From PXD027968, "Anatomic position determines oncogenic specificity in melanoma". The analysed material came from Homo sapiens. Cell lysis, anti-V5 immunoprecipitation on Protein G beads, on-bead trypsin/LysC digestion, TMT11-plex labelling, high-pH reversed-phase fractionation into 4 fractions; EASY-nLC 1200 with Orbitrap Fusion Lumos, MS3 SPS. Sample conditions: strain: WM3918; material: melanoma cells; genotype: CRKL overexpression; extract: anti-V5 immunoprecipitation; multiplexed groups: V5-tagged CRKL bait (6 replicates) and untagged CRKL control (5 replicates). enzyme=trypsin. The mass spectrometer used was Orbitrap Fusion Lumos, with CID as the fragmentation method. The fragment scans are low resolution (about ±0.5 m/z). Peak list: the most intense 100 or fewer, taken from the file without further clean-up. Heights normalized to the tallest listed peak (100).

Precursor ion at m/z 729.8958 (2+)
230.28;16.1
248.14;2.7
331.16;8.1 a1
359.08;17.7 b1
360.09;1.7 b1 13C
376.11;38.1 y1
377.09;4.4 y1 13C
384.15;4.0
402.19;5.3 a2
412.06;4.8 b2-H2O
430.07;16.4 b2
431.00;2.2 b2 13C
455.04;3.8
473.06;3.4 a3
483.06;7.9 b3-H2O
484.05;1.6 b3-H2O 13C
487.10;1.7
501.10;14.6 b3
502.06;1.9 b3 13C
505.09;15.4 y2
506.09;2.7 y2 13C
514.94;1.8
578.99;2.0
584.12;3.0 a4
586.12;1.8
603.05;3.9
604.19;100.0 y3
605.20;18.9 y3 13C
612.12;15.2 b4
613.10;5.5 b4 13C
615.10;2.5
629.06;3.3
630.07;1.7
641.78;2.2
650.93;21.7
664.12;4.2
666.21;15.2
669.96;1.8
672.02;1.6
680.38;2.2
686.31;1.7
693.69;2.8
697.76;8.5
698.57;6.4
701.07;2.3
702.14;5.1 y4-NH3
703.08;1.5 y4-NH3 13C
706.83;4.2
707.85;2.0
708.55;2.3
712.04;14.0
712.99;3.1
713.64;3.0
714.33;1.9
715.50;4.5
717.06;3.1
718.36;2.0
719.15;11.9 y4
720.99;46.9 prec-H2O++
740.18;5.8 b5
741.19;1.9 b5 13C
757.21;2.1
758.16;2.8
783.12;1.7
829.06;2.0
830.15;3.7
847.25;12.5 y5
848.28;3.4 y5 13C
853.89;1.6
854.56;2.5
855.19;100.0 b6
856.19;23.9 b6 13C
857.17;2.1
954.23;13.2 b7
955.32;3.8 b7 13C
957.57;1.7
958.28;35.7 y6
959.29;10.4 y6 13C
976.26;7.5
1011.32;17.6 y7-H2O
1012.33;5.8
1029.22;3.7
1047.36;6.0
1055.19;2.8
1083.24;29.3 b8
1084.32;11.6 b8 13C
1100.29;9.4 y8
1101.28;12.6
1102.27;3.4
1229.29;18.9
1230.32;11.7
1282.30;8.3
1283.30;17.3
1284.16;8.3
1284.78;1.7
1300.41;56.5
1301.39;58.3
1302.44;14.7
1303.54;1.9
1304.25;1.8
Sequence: [TMT6plex]-EAAE[Dehydrated]QDVEK[TMT6plex]
Probability correct: 0.85
Other contenders: none of these (confidence 0.15)
Theoretical neutral mass: 1457.7768 Da
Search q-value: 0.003
From protein: Large ribosomal subunit protein eL13 (RPL13, P26373)
Location: 201-209
Organism: Homo sapiens
Observed mass: 1457.777 Da